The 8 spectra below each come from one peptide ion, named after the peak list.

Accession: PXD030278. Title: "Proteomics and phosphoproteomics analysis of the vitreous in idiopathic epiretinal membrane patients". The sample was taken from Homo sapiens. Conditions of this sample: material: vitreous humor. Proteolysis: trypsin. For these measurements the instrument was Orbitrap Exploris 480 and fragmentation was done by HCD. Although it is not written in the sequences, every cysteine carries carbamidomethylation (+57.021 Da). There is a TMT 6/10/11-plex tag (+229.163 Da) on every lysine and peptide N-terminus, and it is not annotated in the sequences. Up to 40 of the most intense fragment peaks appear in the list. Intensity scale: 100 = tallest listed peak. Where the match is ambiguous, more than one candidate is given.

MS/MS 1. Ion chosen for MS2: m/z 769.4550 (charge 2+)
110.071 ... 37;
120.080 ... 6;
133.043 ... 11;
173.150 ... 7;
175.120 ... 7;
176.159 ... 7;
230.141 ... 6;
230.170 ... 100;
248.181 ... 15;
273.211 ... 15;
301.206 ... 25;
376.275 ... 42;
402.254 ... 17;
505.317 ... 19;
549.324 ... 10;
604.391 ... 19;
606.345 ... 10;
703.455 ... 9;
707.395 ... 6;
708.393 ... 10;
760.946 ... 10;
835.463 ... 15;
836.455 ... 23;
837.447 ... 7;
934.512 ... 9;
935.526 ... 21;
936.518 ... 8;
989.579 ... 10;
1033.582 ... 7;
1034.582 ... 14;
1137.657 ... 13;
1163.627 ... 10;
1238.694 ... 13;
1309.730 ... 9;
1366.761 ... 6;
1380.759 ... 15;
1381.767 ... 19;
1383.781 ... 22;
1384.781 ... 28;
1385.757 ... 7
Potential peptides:
  ATFGTQVVEK [99%]
PTMs: only the fixed ones
Error: +2.4 ppm
Matched intensity: 51%
Order not shown by the fragments: none
Ions assigned:
376.275: y1
505.317: y2
604.391: y3
703.455: y4
989.579: y7
301.206: b1
402.254: b2
549.324: b3
606.345: b4
707.395: b5
835.463: b6
934.512: b7
1033.582: b8
273.211: a1
760.946: precursor-NH3^2
120.080: Imm-F
230.170: intact tag

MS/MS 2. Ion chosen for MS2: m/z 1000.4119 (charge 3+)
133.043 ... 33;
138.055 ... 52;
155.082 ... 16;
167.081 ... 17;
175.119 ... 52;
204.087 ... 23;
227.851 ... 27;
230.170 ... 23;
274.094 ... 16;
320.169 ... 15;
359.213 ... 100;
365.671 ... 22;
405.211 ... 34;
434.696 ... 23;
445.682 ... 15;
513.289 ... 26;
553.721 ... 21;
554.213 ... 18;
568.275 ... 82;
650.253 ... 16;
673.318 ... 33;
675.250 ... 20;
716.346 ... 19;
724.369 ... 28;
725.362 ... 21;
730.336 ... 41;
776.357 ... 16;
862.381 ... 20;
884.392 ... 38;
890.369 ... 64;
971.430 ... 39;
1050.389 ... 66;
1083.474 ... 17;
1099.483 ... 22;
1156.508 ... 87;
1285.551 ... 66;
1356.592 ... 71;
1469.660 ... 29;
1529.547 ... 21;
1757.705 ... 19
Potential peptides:
  EPGCGCCM(+15.99)TCALAEGQSCGVYTER selected as M+1 [99%]
PTMs: oxidation on M8
Matched intensity: 71%
Order not shown by the fragments: P2-G3, M8-A11, G19-V20, T22-E23
Ions assigned:
175.119: y1
405.211: y3
568.275: y4
724.369: y6
884.392: y7
971.430: y8
1099.483: y9
1156.508: y10
1285.551: y11
1356.592: y12
1469.660: y13
359.213: b1
513.289: b3
673.318: b4
730.336: b5
890.369: b6
1050.389: b7
1529.547: b11
155.082: internal-PG
133.043: Imm-C(cam)
230.170: intact tag

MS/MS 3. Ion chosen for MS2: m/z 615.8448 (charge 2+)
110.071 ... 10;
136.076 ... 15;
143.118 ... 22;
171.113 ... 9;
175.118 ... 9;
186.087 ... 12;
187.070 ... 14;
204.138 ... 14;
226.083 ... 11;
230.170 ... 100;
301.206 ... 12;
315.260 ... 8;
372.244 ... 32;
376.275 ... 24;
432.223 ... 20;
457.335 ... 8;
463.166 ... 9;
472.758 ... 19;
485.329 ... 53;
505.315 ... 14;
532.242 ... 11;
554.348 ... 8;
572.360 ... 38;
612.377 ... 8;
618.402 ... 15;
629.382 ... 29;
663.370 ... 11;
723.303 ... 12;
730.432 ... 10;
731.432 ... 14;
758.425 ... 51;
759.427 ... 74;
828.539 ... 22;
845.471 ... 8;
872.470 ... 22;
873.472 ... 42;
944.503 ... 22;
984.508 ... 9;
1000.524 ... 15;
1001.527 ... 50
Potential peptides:
  AAISGENAGLV [90%]
PTMs: only the fixed ones
Error: -5.5 ppm
Matched intensity: 43%
Order not shown by the fragments: A8-G9, L10-V11
Ions assigned:
301.206: b1
372.244: b2
485.329: b3
572.360: b4
629.382: b5
758.425: b6
872.470: b7
1000.524: b9
554.348: b4-H2O
457.335: a3
730.432: a6
230.170: intact tag

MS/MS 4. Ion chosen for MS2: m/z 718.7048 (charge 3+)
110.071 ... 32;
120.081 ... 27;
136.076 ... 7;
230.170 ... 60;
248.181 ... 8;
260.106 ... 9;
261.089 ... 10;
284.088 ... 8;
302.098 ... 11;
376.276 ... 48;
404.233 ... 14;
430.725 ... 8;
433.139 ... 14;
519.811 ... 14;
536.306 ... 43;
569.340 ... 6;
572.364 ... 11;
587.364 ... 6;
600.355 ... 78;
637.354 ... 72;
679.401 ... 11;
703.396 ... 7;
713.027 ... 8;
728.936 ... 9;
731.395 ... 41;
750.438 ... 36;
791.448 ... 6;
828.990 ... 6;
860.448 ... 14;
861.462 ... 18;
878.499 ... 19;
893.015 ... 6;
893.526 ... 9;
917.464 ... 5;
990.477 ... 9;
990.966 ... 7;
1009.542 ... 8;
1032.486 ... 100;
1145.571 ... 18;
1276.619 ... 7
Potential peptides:
  SSPVMEGDLMQLTCK [99%]
PTMs: only the fixed ones
Error: -0.5 ppm
Matched intensity: 78%
Order not shown by the fragments: S1-S2, P3-V4, E6-G7
Ions assigned:
376.276: y1
536.306: y2
637.354: y3
750.438: y4
878.499: y5
1009.542: y6
404.233: b2
600.355: b4
731.395: b5
917.464: b7
1032.486: b8
1145.571: b9
1276.619: b10
861.462: y5-NH3
572.364: a4
703.396: a5
713.027: precursor-NH3^3
260.106: internal-MQ
261.089: internal-ME
284.088: internal-EGD-H2O
302.098: internal-EGD
433.139: internal-MEGD
230.170: intact tag

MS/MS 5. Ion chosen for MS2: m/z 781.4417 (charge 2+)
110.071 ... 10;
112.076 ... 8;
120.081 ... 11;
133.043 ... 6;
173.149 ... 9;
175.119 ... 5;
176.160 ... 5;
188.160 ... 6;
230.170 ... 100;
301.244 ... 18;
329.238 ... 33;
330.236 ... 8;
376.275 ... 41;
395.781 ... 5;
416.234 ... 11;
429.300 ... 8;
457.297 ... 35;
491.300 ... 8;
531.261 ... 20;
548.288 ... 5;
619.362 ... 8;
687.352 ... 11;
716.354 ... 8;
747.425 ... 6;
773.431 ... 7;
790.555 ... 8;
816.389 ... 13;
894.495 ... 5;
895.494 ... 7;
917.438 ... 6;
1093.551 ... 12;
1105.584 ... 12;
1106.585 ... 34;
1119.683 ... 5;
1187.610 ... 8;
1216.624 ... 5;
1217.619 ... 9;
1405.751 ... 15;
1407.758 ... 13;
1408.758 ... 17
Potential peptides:
  VQPNFQQDK [99%]
PTMs: only the fixed ones
Error: +1.4 ppm
Matched intensity: 52%
Order not shown by the fragments: P3-N4
Ions assigned:
376.275: y1
491.300: y2
619.362: y3
747.425: y4
894.495: y5
1105.584: y7
329.238: b1
457.297: b2
1216.624: y8-NH3
301.244: a1
429.300: a2
120.081: Imm-F
230.170: intact tag

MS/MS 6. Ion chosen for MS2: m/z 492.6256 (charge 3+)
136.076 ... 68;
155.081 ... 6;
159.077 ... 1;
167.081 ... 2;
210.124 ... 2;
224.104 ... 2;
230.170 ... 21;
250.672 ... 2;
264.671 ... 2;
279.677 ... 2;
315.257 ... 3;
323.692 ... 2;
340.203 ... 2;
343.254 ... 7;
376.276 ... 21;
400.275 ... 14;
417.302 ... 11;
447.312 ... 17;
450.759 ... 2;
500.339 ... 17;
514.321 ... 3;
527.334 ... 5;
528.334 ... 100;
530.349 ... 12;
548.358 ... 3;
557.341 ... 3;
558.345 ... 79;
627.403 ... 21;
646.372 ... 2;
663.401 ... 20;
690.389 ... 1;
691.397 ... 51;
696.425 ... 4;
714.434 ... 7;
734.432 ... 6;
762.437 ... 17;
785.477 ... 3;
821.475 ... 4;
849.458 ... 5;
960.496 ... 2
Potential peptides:
  LGQYASPT(-18.01)AK [85%]
PTMs: dehydration on T8
Error: +0.0 ppm
Matched intensity: 75%
Order not shown by the fragments: none
Ions assigned:
376.276: y1
447.312: y2
530.349: y3
627.403: y4
714.434: y5
785.477: y6
343.254: b1
400.275: b2
528.334: b3
691.397: b4
762.437: b5
696.425: y5-H2O
315.257: a1
500.339: a3
663.401: a4
155.081: internal-T(-18.01)A
159.077: internal-AS
136.076: Imm-Y
230.170: intact tag

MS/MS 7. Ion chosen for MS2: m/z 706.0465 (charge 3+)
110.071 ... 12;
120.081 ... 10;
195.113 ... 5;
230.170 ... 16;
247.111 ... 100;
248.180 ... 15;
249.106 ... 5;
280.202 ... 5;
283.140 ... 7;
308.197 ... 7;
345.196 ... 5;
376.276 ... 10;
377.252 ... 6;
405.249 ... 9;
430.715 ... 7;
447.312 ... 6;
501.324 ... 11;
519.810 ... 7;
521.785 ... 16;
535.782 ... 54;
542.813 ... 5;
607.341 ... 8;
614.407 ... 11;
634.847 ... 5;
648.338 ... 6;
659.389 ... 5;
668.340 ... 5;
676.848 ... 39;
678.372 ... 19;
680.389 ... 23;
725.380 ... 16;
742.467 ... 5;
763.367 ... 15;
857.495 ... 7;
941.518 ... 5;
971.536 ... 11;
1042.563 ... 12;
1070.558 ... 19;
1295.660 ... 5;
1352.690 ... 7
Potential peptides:
  DHSHGPPLPQGPPPLLPM [90%]
PTMs: only the fixed ones
Error: +1.8 ppm
Matched intensity: 64%
Order not shown by the fragments: H2-G5, P7-L8, P9-Q10, P13-L16, P17-M18
Ions assigned:
247.111: y2
345.196: b1
763.367: b5
430.715: b6^2
1070.558: b8
535.782: b8^2
1295.660: b10
648.338: b10^2
1352.690: b11
676.848: b11^2
725.380: b12^2
668.340: b11-NH3^2
1042.563: a8
195.113: internal-PP
283.140: internal-PQG
308.197: internal-PPL
405.249: internal-PPLP
110.071: Imm-H
230.170: intact tag

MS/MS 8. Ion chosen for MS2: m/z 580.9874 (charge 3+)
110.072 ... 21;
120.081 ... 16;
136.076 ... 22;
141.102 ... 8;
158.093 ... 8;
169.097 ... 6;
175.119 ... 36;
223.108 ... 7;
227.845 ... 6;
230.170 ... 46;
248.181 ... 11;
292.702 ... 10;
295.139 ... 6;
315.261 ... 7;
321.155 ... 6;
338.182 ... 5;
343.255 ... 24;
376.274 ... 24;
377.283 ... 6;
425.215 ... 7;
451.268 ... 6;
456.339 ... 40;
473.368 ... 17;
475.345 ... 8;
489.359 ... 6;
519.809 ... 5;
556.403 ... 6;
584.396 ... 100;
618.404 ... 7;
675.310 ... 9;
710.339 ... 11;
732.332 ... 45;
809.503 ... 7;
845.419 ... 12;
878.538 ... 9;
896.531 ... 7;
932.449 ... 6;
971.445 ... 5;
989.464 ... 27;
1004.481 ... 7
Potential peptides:
  LLQPAGSLGSYSYR [99%]
PTMs: only the fixed ones
Error: -0.3 ppm
Matched intensity: 70%
Order not shown by the fragments: P4-A5, S10-Y11
Ions assigned:
175.119: y1
338.182: y2
425.215: y3
675.310: y5
732.332: y6
845.419: y7
932.449: y8
989.464: y9
343.255: b1
456.339: b2
584.396: b3
809.503: b6
158.093: y1-NH3
321.155: y2-NH3
878.538: b7-H2O
315.261: a1
556.403: a3
141.102: internal-PA-CO
169.097: internal-PA
136.076: Imm-Y
230.170: intact tag